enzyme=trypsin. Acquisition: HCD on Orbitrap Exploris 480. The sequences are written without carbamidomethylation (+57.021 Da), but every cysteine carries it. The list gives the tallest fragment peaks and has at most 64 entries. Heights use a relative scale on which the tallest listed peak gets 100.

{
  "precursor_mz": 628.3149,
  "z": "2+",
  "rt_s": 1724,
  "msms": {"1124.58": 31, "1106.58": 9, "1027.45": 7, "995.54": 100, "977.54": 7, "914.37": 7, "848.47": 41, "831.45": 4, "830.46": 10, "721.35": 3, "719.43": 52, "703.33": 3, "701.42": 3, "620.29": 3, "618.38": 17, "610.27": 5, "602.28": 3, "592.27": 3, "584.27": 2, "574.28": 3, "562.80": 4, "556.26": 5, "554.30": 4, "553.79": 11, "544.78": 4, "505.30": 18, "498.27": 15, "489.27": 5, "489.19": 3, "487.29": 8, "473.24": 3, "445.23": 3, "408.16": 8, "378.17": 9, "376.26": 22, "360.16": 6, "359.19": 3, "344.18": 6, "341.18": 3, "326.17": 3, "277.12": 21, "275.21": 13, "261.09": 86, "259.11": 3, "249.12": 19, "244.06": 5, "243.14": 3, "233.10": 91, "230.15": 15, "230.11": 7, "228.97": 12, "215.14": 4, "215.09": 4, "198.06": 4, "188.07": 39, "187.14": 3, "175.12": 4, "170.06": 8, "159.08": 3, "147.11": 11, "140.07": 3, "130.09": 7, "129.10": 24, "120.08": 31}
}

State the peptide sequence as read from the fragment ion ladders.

Neutral mass 1254.615 Da (precursor m/z 628.3149, 2+).

From a start of water plus a proton (19.018), the y ions read from the C-terminal end:
y1 147.11: +128.09 = K
y2 275.21: +128.10 = K
y3 376.26: +101.05 = T
y4 505.30: +129.04 = E
y5 618.38: +113.08 = L/I
y6 719.43: +101.05 = T
y7 848.47: +129.04 = E
y8 995.54: +147.07 = F
y9 1124.58: +129.04 = E
Interval from the last y ion to the full peptide (MH+): 131.04 = M

b ions, from the N-terminus, starting at a proton (1.007):
b2 261.09: +260.08 = a gap that could be E + M
b3 408.16: +147.07 = F

The matched peptide reads MEFETIETKK and has a calculated mass of 1254.617 Da. Caveat: nothing in these steps tells L from I.

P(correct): 99%
Peak labels: 147.11 [y1] | 275.21 [y2] | 376.26 [y3] | 505.30 [y4] | 618.38 [y5] | 719.43 [y6] | 848.47 [y7] | 995.54 [y8] | 498.27 [y8++] | 1124.58 [y9] | 562.80 [y9++] | 261.09 [b2] | 408.16 [b3] | 129.10 [y1-H2O] | 130.09 [y1-NH3] | 487.29 [y4-H2O] | 701.42 [y6-H2O] | 830.46 [y7-H2O] | 831.45 [y7-NH3] | 977.54 [y8-H2O] | 489.27 [y8-H2O++] | 1106.58 [y9-H2O] | 553.79 [y9-H2O++] | 233.10 [a2] | 187.14 [TI-CO internal] | 215.14 [TI internal] | 230.15 [TK internal] | 243.14 [IE internal] | 249.12 [EF-CO internal] | 259.11 [EF-H2O internal] | 277.12 [EF internal] | 326.17 [ETI-H2O internal] | 341.18 [ETK-H2O internal] | 344.18 [ETI internal] | 359.19 [ETK internal] | 360.16 [FET-H2O internal] | 378.17 [FET internal] | 120.08 [Imm-F]